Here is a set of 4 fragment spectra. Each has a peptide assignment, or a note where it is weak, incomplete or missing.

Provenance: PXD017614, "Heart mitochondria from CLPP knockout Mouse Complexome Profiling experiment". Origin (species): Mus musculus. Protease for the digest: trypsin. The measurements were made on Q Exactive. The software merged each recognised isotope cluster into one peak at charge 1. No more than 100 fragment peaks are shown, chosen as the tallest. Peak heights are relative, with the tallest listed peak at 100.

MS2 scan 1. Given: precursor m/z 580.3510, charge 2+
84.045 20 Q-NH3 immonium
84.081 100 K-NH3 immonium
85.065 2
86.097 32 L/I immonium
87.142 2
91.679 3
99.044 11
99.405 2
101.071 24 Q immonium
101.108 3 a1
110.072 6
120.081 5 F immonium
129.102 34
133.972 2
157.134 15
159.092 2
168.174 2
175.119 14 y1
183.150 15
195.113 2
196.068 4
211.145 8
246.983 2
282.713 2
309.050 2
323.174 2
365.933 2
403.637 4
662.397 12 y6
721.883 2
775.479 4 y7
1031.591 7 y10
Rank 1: KGAQLGLVAFR
Est. probability: 90%
Chemical formula: C53H90N16O13; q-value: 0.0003; Protein match: Mitochondrial chaperone BCS1 (Bcs1l, Q9CZP5); Protein's organism: Mus musculus

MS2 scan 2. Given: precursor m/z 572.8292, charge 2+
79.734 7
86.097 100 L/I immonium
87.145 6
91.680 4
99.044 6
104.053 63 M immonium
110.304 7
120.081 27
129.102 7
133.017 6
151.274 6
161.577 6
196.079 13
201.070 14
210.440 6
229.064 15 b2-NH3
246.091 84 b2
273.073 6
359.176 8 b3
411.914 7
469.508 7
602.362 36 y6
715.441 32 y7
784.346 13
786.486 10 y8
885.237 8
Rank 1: MNLAIALTAAR
Est. probability: 90%
Chemical formula: C49H89N15O14S; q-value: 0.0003; Protein match: Glycerol-3-phosphate dehydrogenase, mitochondrial (Gpd2, Q64521); Protein's organism: Mus musculus

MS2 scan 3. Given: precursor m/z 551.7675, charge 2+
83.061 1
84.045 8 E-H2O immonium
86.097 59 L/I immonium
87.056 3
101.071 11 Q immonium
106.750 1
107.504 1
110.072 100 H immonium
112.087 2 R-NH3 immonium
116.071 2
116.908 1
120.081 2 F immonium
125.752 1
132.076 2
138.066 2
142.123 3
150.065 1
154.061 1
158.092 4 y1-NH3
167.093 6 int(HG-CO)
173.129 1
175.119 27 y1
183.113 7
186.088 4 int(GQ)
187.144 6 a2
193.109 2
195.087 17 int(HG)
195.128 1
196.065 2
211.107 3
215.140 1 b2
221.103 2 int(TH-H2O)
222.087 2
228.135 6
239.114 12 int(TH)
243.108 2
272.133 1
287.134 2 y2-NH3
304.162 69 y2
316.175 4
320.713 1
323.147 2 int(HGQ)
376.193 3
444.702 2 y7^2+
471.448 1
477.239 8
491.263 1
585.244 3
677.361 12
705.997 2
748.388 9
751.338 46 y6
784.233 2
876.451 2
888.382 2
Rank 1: ITHGQFDER
Est. probability: 25%

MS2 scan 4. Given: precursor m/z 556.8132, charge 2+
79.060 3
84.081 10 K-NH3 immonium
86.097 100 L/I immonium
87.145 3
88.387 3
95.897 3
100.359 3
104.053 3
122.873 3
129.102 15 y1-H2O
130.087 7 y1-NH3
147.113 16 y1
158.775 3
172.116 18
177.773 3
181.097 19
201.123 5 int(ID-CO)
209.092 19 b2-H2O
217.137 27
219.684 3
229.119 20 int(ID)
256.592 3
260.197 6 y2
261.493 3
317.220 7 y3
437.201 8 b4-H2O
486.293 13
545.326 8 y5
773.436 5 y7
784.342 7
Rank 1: EPIDIVEGIK
Est. probability: 95%
Chemical formula: C50H85N11O17; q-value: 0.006; Protein match: Succinate--CoA ligase [ADP-forming] subunit beta, mitochondrial (Sucla2, Q9Z2I9); Protein's organism: Mus musculus